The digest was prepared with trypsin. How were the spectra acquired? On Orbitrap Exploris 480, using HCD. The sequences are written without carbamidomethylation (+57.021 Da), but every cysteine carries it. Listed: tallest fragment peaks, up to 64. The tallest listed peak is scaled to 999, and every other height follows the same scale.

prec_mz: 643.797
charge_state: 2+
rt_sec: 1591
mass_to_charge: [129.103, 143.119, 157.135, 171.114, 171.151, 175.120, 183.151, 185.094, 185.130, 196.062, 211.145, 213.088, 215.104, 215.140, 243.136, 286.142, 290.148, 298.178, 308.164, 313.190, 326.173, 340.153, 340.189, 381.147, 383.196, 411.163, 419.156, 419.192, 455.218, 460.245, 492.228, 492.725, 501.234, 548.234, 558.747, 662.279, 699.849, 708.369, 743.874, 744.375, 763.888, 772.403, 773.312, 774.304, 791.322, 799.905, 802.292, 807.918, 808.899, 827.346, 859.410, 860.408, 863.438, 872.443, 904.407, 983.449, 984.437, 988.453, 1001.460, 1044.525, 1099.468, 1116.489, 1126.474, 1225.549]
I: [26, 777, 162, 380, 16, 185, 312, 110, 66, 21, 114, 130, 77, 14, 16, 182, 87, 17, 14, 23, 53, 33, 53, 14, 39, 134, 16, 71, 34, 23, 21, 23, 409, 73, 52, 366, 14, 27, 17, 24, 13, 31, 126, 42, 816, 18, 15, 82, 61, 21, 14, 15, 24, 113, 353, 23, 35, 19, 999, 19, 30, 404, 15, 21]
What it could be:
1) AVDPIENEEDR (prob. 0.99)
Molecular formula: C52H83N15O23; Specificity: one end was not made by the enzyme; Residues the ladder does not order: A1-V2
Peak labels: 143.119 -> a2, 171.114 -> b2, 175.120 -> y1, 183.151 -> PI-CO internal, 185.094 -> DP-CO internal, 211.145 -> PI internal, 213.088 -> DP internal, 215.104 -> VD internal, 215.140 -> IE-CO internal, 243.136 -> IE internal, 286.142 -> b3, 290.148 -> y2, 326.173 -> DPI internal, 340.189 -> PIE internal, 383.196 -> b4, 419.192 -> y3, 455.218 -> DPIE internal, 492.228 -> y8-H2O++, 492.725 -> y8-NH3++, 501.234 -> y8++, 548.234 -> y4, 558.747 -> y9++, 662.279 -> y5, 773.312 -> y6-H2O, 791.322 -> y6, 904.407 -> y7, 983.449 -> y8-H2O, 984.437 -> y8-NH3, 1001.460 -> y8, 1099.468 -> y9-NH3, 1116.489 -> y9